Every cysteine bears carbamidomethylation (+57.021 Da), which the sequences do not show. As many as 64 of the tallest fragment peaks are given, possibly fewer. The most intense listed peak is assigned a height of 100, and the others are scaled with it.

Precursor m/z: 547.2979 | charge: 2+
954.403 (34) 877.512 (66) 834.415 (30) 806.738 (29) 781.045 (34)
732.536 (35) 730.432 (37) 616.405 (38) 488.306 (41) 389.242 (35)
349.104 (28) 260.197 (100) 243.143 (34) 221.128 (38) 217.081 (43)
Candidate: DTFNKVELK
Certainty: 0.99
Molecular formula: C49H80N12O16
Calculated monoisotopic mass: 1092.5815 Da
Share of listed intensity explained: 68%
Cleavages seen: 6 of 8
Precursor neutral mass: 1092.581 Da
Residues whose order the peaks leave open: D1-T2, L8-K9
Interpreted peaks:
* 260.197 = y2
* 389.242 = y3
* 488.306 = y4
* 616.405 = y5
* 730.432 = y6
* 877.512 = y7
* 217.081 = b2
* 834.415 = b7
* 243.143 = internal NK

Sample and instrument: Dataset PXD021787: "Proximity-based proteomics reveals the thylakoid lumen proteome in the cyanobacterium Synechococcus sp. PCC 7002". Organisms in this study: Synechococcus sp. and Picosynechococcus sp. PCC 7002. Experimental condition: strain: PCC 7002; material: cells; medium: A+ medium, 37 °C, continuous light; treatment: biotin-phenol 2.5 mM 30 min then H2O2 10 mM 1 min (APEX2 labelling); extract: streptavidin enrichment of biotinylated proteins, on-bead trypsin digest. Cleaved with trypsin. Acquired on Q Exactive HF-X. Charge deconvolution was applied to those fragments whose charge was readable.